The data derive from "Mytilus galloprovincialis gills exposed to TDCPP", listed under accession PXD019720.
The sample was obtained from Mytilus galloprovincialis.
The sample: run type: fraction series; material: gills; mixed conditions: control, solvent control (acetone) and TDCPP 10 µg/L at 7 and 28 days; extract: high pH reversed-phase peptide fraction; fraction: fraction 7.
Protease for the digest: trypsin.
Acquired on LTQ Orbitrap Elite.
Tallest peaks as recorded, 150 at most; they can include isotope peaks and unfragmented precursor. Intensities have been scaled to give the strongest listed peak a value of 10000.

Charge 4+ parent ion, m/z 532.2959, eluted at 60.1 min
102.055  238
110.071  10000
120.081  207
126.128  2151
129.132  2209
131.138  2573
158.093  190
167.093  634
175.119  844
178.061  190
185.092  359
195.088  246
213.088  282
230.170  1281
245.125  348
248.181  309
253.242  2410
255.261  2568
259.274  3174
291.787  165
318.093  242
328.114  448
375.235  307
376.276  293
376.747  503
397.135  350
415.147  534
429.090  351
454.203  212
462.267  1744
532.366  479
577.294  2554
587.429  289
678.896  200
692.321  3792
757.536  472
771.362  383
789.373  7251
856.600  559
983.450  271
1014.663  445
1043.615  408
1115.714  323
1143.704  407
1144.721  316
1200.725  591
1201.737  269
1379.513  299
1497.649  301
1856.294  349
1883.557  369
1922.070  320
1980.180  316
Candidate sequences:
1. (+229.16)-K(+229.16)AVVASEGHPDDSLSR (confidence 99%)
Molecular formula: C85[13C]8H154N24[15N]2O30; Theoretical neutral mass: 2125.1533 Da; Explained intensity: 75%; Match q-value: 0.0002; Source protein: MYND-type domain-containing protein (MGAL_10B087247, A0A8B6FE35); Protein's organism: Mytilus galloprovincialis; Observed mass: 2125.154 Da; Order not fixed by the main ion series: A2-V3, A5-S6, L14-S15
Ions assigned: y1 at 175.119, y3 at 375.235, y4 at 462.267, y5 at 577.294, y6 at 692.321, y7 at 789.373, y9 at 983.450, b1 at 587.429, b3 at 757.536, b4 at 856.600, b6 at 1014.663, b7 at 1143.704, b8 at 1200.725, y1-NH3 at 158.093, y2-NH3 at 245.125, y7-H2O at 771.362, a7 at 1115.714, internal-GH-CO at 167.093, internal-PD-CO at 185.092, internal-GH at 195.088, internal-PD at 213.088, internal-DDS at 318.093, internal-PDD at 328.114, internal-PDDS at 415.147, E immonium at 102.055, H immonium at 110.071, whole tag at 230.170, reporter ion at 126.128, reporter ion at 129.132, reporter ion at 131.138, b8 13C at 1201.737